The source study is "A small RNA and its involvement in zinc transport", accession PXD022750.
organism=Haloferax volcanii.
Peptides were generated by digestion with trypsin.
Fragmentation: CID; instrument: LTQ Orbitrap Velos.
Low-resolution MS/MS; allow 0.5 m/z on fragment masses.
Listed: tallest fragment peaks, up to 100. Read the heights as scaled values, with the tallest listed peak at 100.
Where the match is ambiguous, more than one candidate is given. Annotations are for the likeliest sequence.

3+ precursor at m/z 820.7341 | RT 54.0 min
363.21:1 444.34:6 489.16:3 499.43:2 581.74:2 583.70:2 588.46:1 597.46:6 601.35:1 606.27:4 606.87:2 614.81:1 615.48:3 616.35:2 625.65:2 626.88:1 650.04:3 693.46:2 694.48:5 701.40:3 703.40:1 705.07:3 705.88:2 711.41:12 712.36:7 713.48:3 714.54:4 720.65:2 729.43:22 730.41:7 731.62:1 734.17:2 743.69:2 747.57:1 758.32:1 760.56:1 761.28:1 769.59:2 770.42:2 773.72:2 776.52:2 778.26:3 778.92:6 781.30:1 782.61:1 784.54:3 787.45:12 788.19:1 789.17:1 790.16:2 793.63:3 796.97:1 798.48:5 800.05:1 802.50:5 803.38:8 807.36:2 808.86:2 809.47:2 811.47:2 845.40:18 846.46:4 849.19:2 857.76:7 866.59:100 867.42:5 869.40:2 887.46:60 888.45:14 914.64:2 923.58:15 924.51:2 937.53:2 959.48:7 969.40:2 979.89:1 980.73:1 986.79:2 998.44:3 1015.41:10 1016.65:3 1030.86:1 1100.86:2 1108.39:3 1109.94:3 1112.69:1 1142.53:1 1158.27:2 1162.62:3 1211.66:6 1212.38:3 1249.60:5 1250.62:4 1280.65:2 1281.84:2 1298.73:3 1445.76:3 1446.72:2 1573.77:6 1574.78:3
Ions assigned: y9^2+ (444.34); b12^2+ (606.27); b6 (615.48); a7 (701.40); b7-H2O (711.41); b7 (729.43); b7 isotope (730.41); b15^2+ (787.45); a8 (798.48); y17^2+ (866.59); y9 (887.46); y9 isotope (888.45); y18^2+ (923.58); y10 or b20^2+ (1015.41); y11 (1162.62); b12 (1211.66); y12 (1249.60); y12 isotope (1250.62); b13-H2O (1280.65); b13-H2O isotope (1281.84); b13 (1298.73); b14 (1445.76); b14 isotope (1446.72); b15 (1573.77); b15 isotope (1574.78)
Top candidate: IETGTLNPGDNVSFQPSDVGGEVK, very strong
Modified residues: none
Molecular formula: C105H166N28O40
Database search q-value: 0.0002
Observed mass: 2459.180 Da
Order taken from the database: I1-L6, P8-V12, P16-K24